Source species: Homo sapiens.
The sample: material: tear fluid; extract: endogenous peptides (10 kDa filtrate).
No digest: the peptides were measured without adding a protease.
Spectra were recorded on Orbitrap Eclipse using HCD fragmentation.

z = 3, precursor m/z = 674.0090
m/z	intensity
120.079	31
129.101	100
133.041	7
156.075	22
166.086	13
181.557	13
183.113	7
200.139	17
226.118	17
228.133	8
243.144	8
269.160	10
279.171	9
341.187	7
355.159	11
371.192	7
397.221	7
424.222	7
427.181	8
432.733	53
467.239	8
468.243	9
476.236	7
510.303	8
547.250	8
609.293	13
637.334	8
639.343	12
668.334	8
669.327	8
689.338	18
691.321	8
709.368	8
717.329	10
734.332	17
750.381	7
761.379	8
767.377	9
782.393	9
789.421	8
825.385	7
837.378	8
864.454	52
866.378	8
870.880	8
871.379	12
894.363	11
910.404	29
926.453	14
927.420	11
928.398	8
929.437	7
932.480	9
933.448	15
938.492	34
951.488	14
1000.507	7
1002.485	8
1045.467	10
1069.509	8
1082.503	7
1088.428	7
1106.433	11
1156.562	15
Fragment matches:
156.075	y1 +H
269.160	y2 +L
397.221	y3 +Q
510.303	y4 +L
639.343	y5 +E
864.454	y7 +PQ
432.733	y7++
951.488	y8 +S
938.492	b9
1156.562	b11 +MS
750.381	y6-NH3
424.222	y7-NH3++
467.239	y8-H2O++
129.101	a2
668.334	precursor-NH3+++
200.139	IN-CO internal
226.118	PQ internal
228.133	IN internal
243.144	NK internal
355.159	PQE internal
371.192	QEL internal
427.181	PEAE internal
468.243	PQEL internal
Plausible peptides: {"GVINKPEAEMSPQELQLH": 0.99}
PTMs: none | Elemental formula: C87H142N24O29S | Share of listed intensity explained: 51% | Source protein: Multiple coagulation factor deficiency protein 2 (MCFD2, Q8NI22)